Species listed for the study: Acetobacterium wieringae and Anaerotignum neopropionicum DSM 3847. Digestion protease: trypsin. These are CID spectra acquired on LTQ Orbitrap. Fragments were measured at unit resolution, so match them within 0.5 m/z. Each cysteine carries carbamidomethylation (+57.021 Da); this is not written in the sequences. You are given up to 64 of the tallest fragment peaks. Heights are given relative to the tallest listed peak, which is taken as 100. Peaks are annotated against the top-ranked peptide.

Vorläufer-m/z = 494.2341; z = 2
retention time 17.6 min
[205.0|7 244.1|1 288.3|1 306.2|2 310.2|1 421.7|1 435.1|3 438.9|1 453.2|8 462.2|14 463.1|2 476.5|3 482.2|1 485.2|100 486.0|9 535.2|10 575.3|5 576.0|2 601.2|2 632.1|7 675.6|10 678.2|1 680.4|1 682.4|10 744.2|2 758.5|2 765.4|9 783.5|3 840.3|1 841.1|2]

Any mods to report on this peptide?
Yes, record oxidation on M1.

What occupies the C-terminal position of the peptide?
K, lysine.

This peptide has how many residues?
Length: 8 residues.

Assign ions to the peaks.
y2+ 310.2
y4+ 535.2
y5+ 682.4
y6+ 783.5
b2+ 205.0
b4+ 453.2
y6-H2O+ 765.4
b4-H2O+ 435.1
prec-H2O++ 485.2

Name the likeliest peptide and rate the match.
M[Oxidation]GTFPQYK (99%)

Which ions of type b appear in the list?
b2 and b4.

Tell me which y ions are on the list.
y2, y4, y5 and y6.